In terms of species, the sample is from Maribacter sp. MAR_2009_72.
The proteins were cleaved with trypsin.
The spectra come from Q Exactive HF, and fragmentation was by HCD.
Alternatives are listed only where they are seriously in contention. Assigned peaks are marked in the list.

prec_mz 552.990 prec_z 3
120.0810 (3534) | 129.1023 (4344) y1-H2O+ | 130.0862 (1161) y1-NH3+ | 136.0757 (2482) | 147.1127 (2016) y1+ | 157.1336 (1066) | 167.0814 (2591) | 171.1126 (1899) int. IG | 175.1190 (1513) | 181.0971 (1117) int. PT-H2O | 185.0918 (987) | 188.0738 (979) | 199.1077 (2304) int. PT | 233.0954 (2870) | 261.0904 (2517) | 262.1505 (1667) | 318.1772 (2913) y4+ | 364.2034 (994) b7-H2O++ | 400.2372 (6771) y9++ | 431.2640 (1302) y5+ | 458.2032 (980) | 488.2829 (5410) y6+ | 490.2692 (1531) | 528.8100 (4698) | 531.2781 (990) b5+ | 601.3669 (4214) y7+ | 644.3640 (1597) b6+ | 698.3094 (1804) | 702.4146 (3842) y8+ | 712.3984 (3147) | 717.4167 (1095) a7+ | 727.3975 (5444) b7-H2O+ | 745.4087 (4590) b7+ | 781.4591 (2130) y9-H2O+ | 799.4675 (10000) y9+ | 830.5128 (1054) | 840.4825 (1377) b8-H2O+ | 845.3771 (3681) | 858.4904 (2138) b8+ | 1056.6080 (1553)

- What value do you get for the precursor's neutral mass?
  The expression (m/z − 1.00728) × 3 evaluates to 1655.948 Da.

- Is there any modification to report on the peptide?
  No, nothing to report.

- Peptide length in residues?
  Residue count: 17.

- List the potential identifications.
  KVSESLTIPTIGIGGGK 99%